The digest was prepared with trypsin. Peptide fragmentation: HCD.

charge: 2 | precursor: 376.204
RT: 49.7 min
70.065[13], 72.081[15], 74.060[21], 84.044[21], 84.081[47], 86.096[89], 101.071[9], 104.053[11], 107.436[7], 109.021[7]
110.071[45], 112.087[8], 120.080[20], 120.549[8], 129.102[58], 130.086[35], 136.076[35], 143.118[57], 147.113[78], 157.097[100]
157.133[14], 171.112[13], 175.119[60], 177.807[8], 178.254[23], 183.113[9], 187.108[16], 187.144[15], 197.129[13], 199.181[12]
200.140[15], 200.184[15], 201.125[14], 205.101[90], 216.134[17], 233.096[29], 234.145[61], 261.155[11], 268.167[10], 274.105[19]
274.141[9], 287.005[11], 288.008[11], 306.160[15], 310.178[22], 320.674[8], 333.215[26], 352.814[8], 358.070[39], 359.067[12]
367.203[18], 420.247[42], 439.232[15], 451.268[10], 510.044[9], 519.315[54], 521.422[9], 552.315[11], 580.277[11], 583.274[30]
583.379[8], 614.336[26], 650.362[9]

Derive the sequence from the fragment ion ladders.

From precursor m/z 376.204 and charge 2+, the neutral mass comes to 750.393 Da.

y series read C-terminus first; origin at water plus a proton (19.018):
y1 147.113: +128.095 = K
y2 234.145: +87.032 = S
y3 333.215: +99.070 = V
y4 420.247: +87.032 = S
y5 519.315: +99.068 = V
y6 650.362: +131.047 = M
Spacing between the final y ion and MH+: 101.04 = T

Match = TMVSVSK, mass (calc.) = 750.395 Da.

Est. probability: 99%
Identified fragments: 72.081 is immonium V; 74.060 is a(1); 84.081 is immonium K-NH3; 104.053 is immonium M; 129.102 is y(1)-H2O; 130.086 is y(1)-NH3; 147.113 is y(1); 205.101 is a(2); 216.134 is y(2)-H2O; 233.096 is b(2); 234.145 is y(2); 274.141 is SVS internal; 333.215 is y(3); 367.203 is prec-H2O^2; 420.247 is y(4); 519.315 is y(5); 650.362 is y(6)